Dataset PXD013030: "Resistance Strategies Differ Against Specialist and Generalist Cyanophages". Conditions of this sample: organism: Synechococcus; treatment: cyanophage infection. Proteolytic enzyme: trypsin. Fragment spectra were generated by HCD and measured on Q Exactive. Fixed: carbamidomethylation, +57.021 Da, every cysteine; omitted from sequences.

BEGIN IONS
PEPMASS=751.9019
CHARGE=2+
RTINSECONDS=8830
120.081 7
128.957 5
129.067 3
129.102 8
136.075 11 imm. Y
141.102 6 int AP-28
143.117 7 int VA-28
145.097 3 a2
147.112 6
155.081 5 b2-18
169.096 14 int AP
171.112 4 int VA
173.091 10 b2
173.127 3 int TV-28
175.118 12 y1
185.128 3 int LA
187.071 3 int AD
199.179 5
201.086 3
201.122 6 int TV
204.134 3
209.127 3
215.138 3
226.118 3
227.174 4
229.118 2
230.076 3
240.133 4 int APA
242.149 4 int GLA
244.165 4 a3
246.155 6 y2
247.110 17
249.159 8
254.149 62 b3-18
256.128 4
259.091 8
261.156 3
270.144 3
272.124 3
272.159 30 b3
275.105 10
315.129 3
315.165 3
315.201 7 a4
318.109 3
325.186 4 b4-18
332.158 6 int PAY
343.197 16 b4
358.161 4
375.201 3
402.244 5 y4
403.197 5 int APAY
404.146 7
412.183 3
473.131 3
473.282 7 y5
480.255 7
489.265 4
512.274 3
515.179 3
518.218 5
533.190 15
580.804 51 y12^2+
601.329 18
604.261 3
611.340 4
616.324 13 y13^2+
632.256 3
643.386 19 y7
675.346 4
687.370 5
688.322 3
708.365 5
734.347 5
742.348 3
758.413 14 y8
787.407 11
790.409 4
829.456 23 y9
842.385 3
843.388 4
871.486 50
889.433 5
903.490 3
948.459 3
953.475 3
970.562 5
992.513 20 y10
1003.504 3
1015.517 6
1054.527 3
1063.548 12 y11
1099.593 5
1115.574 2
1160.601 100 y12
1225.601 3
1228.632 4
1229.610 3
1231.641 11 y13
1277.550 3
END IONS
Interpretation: ATVAPAYADGLAGVAR (0.99)
Modified residues: none
Calculated mass: 1501.7889 Da
Intensity explained: 59%
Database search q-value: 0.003
Termini: one end was not made by the enzyme
Order not fixed by the main ion series: A1-T2, G10-L11, G13-V14